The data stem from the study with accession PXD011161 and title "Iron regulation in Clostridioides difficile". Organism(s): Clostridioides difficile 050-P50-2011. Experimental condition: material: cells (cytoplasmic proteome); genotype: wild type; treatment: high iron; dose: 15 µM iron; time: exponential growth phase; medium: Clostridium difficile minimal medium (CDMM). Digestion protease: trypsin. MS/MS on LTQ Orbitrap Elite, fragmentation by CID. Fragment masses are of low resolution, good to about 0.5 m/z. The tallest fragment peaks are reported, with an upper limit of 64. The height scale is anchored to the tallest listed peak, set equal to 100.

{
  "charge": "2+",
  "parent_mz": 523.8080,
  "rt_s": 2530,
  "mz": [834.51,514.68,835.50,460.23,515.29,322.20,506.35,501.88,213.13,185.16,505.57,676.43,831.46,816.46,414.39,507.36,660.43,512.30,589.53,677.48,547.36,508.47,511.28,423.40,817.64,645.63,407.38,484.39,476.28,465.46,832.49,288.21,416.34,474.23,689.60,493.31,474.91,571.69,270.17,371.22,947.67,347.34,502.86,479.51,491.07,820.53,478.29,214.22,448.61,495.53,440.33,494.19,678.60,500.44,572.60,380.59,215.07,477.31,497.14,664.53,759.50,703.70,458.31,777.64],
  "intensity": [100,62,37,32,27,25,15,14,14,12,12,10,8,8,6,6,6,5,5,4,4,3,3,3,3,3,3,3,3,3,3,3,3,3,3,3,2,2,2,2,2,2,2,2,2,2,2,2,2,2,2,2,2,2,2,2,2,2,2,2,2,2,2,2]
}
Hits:
1) VIGTSIESIK 99%
PTMs: none | Monoisotopic mass: 1045.6019 Da | Error: -0.5 ppm | Bonds covered: 7 of 9 | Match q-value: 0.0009
Ion assignments: a2 = 185.16, b2 = 213.13, b3 = 270.17, y3 = 347.34, b4 = 371.22, b5-H2O = 440.33, y4 = 476.28, precursor-H2O++ = 514.68, y5 = 589.53, y6 = 676.43, y6 13C = 677.48, y8-H2O = 816.46, y8-H2O 13C = 817.64, y8 = 834.51, y8 13C = 835.50, y9 = 947.67